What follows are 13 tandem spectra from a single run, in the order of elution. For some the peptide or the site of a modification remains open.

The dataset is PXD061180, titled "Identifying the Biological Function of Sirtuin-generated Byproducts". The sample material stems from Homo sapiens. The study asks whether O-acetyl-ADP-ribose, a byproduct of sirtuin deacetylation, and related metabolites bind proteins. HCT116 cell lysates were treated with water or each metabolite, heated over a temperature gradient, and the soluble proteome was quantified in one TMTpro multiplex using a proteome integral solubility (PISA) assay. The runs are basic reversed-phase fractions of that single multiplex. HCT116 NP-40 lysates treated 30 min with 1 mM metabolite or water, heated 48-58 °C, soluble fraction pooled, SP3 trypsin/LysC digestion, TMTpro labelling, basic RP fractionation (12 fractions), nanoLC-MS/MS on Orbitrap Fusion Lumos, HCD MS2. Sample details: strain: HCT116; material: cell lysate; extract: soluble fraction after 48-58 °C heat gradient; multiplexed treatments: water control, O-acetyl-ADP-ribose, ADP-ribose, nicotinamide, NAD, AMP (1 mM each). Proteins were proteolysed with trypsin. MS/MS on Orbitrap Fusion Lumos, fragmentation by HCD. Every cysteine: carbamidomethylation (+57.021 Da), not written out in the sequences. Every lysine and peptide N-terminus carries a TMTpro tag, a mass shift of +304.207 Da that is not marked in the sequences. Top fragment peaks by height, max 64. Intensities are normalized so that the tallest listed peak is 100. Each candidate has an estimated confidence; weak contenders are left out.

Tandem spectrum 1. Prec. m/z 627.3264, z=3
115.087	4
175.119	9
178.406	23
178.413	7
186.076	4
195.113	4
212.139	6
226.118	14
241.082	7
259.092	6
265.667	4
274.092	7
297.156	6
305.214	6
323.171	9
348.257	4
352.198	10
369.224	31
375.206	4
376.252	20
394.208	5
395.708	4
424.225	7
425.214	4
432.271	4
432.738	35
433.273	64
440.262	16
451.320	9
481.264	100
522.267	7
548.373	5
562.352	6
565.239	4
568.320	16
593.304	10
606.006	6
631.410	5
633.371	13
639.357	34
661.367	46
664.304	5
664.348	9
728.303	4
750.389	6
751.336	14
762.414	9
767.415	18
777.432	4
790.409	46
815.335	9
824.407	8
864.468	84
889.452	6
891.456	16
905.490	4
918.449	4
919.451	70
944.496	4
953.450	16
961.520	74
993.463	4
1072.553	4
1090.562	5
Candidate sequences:
1. AGPMEEPPQAQAPPR | 99%
Residues whose order the peaks leave open: P3-M4
Peak assignments: 175.119: y1, 369.224: y3, 440.262: y4, 568.320: y5, 639.357: y6, 767.415: y7, 864.468: y8, 432.738: y8++, 961.520: y9, 481.264: y9++, 1090.562: y10, 376.252: b1, 433.273: b2, 661.367: b4, 790.409: b5, 919.451: b6, 352.198: y3-NH3, 750.389: y7-NH3, 424.225: y8-NH3++, 944.496: y9-NH3, 1072.553: y10-H2O, 348.257: a1, 633.371: a4, 762.414: a5, 891.456: a6, 195.113: PP internal, 226.118: PQ internal, 241.082: EE-H2O internal, 259.092: EE internal, 297.156: PQA internal, 323.171: PPQ internal, 394.208: PPQA internal, 425.214: PQAQ internal, 522.267: PPQAQ internal, 593.304: PPQAQA internal, 305.214: intact tag

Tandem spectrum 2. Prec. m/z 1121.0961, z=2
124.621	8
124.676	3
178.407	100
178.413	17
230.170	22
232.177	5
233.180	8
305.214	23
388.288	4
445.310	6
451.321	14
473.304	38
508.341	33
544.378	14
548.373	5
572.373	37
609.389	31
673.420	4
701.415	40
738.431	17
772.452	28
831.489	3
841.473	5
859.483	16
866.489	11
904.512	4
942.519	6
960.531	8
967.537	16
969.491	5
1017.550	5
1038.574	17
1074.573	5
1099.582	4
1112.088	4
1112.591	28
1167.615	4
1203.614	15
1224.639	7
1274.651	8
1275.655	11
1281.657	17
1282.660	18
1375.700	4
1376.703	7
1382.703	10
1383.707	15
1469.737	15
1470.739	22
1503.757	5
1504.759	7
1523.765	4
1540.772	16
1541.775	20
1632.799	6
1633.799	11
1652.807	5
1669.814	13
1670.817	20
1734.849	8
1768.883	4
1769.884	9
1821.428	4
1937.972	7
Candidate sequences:
1. PAVEASTGGEATQETGK | 99%
Residues whose order the peaks leave open: P1-A2
Peak assignments: 451.321: y1, 508.341: y2, 609.389: y3, 738.431: y4, 866.489: y5, 967.537: y6, 1038.574: y7, 1167.615: y8, 1224.639: y9, 1281.657: y10, 1382.703: y11, 1469.737: y12, 1540.772: y13, 1669.814: y14, 1768.883: y15, 473.304: b2, 572.373: b3, 701.415: b4, 772.452: b5, 859.483: b6, 960.531: b7, 1017.550: b8, 1074.573: b9, 1203.614: b10, 1274.651: b11, 1375.700: b12, 1503.757: b13, 1632.799: b14, 841.473: b6-H2O, 942.519: b7-H2O, 445.310: a2, 544.378: a3, 673.420: a4, 831.489: a6, 1112.088: parent-H2O++, 1112.591: parent-NH3++, 305.214: intact tag, 1275.655: b11 isotope, 1282.660: y10 isotope, 1383.707: y11 isotope, 1470.739: y12 isotope, 1504.759: b13 isotope, 1541.775: y13 isotope, 1633.799: b14 isotope, 1670.817: y14 isotope

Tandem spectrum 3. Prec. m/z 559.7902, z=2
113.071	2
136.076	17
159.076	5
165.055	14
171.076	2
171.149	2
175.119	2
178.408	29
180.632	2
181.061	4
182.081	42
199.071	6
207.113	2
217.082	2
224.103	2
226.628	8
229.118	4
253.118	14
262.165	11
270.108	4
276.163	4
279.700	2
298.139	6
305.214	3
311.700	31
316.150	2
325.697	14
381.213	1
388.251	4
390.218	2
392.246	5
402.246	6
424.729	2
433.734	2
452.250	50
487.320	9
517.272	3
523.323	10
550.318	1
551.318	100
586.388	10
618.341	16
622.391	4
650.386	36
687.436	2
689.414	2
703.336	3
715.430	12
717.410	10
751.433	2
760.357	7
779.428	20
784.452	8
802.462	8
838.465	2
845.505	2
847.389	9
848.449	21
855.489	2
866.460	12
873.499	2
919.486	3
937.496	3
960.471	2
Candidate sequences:
1. M[Oxidation]VVESAY | 99%
Residues whose order the peaks leave open: none
Peak assignments: 182.081: y1, 253.118: y2, 452.250: b1, 551.318: b2, 650.386: b3, 779.428: b4, 866.460: b5, 937.496: b6, 487.320: b2-CH4SO, 586.388: b3-CH4SO, 715.430: b4-CH4SO, 802.462: b5-CH4SO, 848.449: b5-H2O, 873.499: b6-CH4SO, 919.486: b6-H2O, 523.323: a2, 622.391: a3, 751.433: a4, 838.465: a5, 159.076: SA internal, 199.071: ES-H2O internal, 217.082: ES internal, 229.118: VE internal, 298.139: VES-H2O internal, 316.150: VES internal, 136.076: imm(Y), 305.214: intact tag

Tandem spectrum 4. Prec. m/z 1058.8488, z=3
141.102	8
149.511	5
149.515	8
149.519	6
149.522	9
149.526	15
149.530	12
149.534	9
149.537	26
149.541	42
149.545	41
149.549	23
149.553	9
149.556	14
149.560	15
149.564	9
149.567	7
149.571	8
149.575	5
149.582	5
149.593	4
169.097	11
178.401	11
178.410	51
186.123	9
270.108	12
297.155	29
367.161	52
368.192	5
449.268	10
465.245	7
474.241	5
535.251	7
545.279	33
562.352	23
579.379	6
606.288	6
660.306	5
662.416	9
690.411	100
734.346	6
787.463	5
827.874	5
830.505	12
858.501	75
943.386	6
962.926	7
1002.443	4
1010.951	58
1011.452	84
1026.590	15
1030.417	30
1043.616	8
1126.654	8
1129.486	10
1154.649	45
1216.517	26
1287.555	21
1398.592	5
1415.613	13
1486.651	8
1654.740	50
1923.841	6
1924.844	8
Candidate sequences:
1. GSLQPAPAQPPGDPAAQASVSN[Ammonia-loss]GEDAGGGAGR | 70%
Peak assignments: 474.241: y6, 545.279: y7, 660.306: y8, 943.386: y11, 1030.417: y12, 1129.486: y13, 1216.517: y14, 1287.555: y15, 1415.613: y16, 1486.651: y17, 1654.740: y19, 827.874: y19++, 1923.841: y22, 1010.951: y23++, 449.268: b2, 562.352: b3, 690.411: b4, 787.463: b5, 858.501: b6, 1026.590: b8, 1154.649: b9, 1398.592: y16-NH3, 1002.443: y23-NH3++, 662.416: a4, 830.505: a6, 1126.654: a9, 141.102: PA-CO internal, 169.097: PA internal, 270.108: PGD internal, 297.155: QPA internal, 367.161: PPGD internal, 368.192: APAQ internal, 465.245: PAPAQ internal, 535.251: PPGDPA internal, 1011.452: y23++ isotope, 1924.844: y22 isotope

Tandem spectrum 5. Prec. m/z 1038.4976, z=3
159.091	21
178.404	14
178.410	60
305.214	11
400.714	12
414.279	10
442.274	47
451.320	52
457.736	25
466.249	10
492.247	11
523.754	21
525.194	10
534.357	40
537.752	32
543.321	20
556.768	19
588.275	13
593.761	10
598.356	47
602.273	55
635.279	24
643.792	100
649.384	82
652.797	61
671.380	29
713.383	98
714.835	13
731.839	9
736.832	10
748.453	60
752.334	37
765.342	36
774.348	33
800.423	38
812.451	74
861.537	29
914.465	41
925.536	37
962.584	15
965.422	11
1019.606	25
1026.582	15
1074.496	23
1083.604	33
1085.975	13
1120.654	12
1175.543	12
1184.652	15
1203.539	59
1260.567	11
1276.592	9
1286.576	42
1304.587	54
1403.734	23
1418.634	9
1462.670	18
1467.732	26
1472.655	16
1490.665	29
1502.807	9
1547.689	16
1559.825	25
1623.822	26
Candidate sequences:
1. HTQENCETWGVN[Ammonia-loss]GETGTLVDM[Oxidation]K | 70%
Peak assignments: 451.320: y1, 598.356: y2, 713.383: y3, 812.451: y4, 925.536: y5, 1026.582: y6, 1083.604: y7, 1184.652: y8, 1467.732: y11, 1623.822: y13, 442.274: b1, 543.321: b2, 671.380: b3, 800.423: b4, 400.714: b4++, 914.465: b5, 457.736: b5++, 1074.496: b6, 537.752: b6++, 1203.539: b7, 602.273: b7++, 1304.587: b8, 652.797: b8++, 1490.665: b9, 1547.689: b10, 774.348: b10++, 965.422: b14++, 534.357: y2-CH4SO, 649.384: y3-CH4SO, 748.453: y4-CH4SO, 861.537: y5-CH4SO, 962.584: y6-CH4SO, 1019.606: y7-CH4SO, 1120.654: y8-CH4SO, 1403.734: y11-CH4SO, 1502.807: y12-CH4SO, 1559.825: y13-CH4SO, 593.761: b7-NH3++, 1286.576: b8-H2O, 643.792: b8-H2O++, 1472.655: b9-H2O, 736.832: b9-H2O++, 765.342: b10-H2O++, 1085.975: b17-H2O++, 414.279: a1, 1175.543: a7, 1276.592: a8, 1462.670: a9, 159.091: imm(W), 305.214: intact tag

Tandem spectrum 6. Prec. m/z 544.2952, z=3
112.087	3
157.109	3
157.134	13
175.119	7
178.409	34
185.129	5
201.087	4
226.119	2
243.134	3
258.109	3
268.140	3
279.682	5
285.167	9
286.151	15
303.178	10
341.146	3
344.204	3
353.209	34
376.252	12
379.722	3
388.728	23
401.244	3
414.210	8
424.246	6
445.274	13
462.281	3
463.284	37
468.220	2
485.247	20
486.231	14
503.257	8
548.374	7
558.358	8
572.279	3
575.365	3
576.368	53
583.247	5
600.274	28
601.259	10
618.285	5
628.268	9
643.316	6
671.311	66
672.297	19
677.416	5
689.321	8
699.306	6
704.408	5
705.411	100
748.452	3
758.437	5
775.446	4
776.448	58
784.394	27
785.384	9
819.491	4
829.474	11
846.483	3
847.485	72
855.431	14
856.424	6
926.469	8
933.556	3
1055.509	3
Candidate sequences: no peptide assigned

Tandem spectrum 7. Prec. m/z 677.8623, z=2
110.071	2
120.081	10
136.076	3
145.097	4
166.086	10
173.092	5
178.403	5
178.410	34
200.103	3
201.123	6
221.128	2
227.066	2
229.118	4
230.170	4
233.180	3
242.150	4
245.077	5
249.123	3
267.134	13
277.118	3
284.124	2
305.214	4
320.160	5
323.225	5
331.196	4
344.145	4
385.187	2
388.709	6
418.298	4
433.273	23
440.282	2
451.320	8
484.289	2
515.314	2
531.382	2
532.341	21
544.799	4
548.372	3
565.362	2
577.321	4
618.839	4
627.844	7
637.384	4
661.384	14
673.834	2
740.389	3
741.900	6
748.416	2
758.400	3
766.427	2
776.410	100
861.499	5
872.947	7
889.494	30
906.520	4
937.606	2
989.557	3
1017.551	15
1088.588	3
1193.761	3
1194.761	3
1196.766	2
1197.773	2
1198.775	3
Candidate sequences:
1. QVEDLQATF | 99%
Residues whose order the peaks leave open: none
Peak assignments: 166.086: y1, 267.134: y2, 433.273: b1, 532.341: b2, 661.384: b3, 776.410: b4, 889.494: b5, 1017.551: b6, 1088.588: b7, 249.123: y2-H2O, 320.160: y3-H2O, 515.314: b2-NH3, 758.400: b4-H2O, 748.416: a4, 861.499: a5, 989.557: a6, 145.097: AT-CO internal, 173.092: AT internal, 200.103: QA internal, 201.123: VE-CO internal, 227.066: ED-H2O internal, 229.118: VE internal, 242.150: LQ internal, 245.077: ED internal, 344.145: VED internal, 120.081: imm(F), 305.214: intact tag

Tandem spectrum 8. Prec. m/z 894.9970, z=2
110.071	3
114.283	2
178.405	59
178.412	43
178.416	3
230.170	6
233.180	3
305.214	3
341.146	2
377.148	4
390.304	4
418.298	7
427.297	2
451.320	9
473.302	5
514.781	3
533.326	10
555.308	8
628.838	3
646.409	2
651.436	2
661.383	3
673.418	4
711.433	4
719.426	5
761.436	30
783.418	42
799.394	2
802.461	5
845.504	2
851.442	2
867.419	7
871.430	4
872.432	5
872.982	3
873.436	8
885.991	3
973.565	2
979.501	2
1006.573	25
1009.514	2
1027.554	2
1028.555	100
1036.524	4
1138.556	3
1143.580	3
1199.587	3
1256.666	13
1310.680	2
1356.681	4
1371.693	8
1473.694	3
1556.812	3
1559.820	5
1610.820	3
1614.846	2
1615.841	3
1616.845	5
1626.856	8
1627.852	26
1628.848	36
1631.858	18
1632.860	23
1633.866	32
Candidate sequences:
1. IDIDPEETVK, carrying a sodium ion in place of a proton (+21.982 Da) at an undetermined site | 90%
Peak assignments: 451.320: y1, 651.436: y3, 1028.555: y6, 514.781: y6++, 1143.580: y7, 1256.666: y8, 628.838: y8++, 1371.693: y9, 418.298: b1, 533.326: b2, 646.409: b3, 761.436: b4, 1009.514: b6, 1138.556: b7, 390.304: a1, 885.991: parent-H2O++, 305.214: intact tag

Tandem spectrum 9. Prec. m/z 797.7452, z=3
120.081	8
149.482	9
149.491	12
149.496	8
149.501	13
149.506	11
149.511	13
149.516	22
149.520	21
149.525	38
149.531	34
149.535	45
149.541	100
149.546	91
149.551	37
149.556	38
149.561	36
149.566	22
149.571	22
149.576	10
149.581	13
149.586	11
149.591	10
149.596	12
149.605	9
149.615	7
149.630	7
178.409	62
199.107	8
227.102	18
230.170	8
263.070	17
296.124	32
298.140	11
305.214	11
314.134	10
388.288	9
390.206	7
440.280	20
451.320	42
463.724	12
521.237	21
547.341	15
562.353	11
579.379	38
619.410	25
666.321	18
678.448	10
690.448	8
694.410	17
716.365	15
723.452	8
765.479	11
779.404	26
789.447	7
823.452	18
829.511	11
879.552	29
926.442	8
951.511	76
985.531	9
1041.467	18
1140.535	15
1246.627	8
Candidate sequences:
1. SNCIM[Oxidation]DVLEDESVQK | 90%
Residues whose order the peaks leave open: S1-C3, L8-E11
Peak assignments: 451.320: y1, 579.379: y2, 678.448: y3, 765.479: y4, 666.321: b3, 779.404: b4, 926.442: b5, 1041.467: b6, 1140.535: b7, 562.353: y2-NH3, 305.214: intact tag

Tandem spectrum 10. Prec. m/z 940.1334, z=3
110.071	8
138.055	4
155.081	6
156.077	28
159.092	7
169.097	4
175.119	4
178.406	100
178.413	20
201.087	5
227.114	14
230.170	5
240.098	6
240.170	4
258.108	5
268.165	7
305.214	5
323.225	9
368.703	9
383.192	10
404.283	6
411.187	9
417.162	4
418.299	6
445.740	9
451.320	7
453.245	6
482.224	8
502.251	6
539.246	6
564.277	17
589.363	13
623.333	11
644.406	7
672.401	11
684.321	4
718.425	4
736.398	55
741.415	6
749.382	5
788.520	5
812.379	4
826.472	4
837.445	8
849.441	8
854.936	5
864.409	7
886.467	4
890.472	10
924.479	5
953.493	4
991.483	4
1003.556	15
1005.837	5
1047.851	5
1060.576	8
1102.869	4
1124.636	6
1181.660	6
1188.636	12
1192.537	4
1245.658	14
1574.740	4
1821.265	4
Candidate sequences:
1. LGGGM[Oxidation]PGLGQGPPTDAPAVDTAEQVY | 90%
Residues whose order the peaks leave open: P6-G7, P12-Y26
Peak assignments: 418.299: b1, 589.363: b4, 736.398: b5, 890.472: b7, 1003.556: b8, 1060.576: b9, 1188.636: b10, 1245.658: b11, 672.401: b5-CH4SO, 826.472: b7-CH4SO, 1124.636: b10-CH4SO, 1181.660: b11-CH4SO, 268.165: PGL internal, 383.192: PAVD internal, 411.187: PPTD internal, 417.162: DTAE internal, 453.245: PGLGQ internal, 482.224: PPTDA internal, 305.214: intact tag

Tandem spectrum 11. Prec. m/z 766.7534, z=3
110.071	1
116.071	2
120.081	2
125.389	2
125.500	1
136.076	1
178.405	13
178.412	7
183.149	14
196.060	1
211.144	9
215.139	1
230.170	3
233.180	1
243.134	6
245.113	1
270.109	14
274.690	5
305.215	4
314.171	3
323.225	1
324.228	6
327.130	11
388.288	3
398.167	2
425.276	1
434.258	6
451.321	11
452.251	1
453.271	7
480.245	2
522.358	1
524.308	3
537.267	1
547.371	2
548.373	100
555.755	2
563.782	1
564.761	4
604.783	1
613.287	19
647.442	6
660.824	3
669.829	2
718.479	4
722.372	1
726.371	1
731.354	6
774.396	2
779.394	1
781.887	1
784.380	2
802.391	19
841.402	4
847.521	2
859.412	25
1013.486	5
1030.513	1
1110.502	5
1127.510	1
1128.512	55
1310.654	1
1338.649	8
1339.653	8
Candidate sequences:
1. EGE[Dehydrated]EAGPGDPLLEAVPK | 45%
2. EGEE[Dehydrated]AGPGDPLLEAVPK | 45%
Peak assignments, taking the likeliest candidate: 451.321: y1, 548.373: y2, 274.690: y2++, 647.442: y3, 324.228: y3++, 718.479: y4, 847.521: y5, 434.258: b1, 731.354: b4, 802.391: b5, 859.412: b6, 1013.486: b8, 1128.512: b9, 1338.649: b11, 784.380: b5-H2O, 841.402: b6-H2O, 1110.502: b9-H2O, 774.396: a5, 1310.654: a11, 183.149: PL-CO internal, 211.144: PL internal, 215.139: LE-CO internal, 243.134: LE internal, 270.109: PGD internal, 314.171: LEA internal, 327.130: GPGD internal, 453.271: PLLE internal, 480.245: PGDPL internal, 524.308: PLLEA internal, 305.215: intact tag, 1339.653: b11 isotope

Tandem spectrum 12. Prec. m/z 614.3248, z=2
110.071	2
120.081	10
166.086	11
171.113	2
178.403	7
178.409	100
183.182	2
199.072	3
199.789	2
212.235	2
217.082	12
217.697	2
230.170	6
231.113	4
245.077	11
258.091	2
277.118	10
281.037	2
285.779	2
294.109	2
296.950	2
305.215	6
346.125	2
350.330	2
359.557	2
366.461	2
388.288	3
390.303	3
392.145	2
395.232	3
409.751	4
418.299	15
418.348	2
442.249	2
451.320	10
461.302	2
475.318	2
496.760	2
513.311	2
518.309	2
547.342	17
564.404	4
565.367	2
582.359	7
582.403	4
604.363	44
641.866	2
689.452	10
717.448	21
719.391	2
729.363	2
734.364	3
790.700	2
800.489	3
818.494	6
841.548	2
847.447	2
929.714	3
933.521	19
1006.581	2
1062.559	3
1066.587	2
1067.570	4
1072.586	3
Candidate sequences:
1. LEGLTDEF | 99%
Residues whose order the peaks leave open: none
Peak assignments: 166.086: y1, 418.299: b1, 547.342: b2, 604.363: b3, 717.448: b4, 818.494: b5, 933.521: b6, 1062.559: b7, 277.118: y2-H2O, 392.145: y3-H2O, 800.489: b5-H2O, 390.303: a1, 689.452: a4, 346.125: TDE internal, 120.081: imm(F), 305.215: intact tag

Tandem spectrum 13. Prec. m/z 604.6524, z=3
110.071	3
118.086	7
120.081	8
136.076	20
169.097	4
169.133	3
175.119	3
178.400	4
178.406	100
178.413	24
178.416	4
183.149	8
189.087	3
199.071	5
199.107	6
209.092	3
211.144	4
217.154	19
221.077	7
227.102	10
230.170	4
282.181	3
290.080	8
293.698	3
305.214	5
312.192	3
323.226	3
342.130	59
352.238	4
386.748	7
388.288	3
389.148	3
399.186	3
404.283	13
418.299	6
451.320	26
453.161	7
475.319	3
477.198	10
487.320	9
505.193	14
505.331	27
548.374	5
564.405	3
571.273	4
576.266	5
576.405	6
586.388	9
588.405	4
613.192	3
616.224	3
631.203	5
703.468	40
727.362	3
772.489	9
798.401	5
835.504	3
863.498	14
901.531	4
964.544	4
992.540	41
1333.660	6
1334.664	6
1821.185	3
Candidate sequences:
1. VTVVCEPEDYVVV | 99%
Residues whose order the peaks leave open: P7-D9, Y10-V11
Peak assignments: 118.086: y1, 217.154: y2, 404.283: b1, 505.331: b2, 703.468: b4, 863.498: b5, 992.540: b6, 1333.660: b9, 487.320: b2-H2O, 586.388: b3-H2O, 576.405: a3, 835.504: a5, 964.544: a6, 342.130: PED internal, 389.148: VCE internal, 505.193: PEDY internal, 136.076: imm(Y), 305.214: intact tag, 1334.664: b9 isotope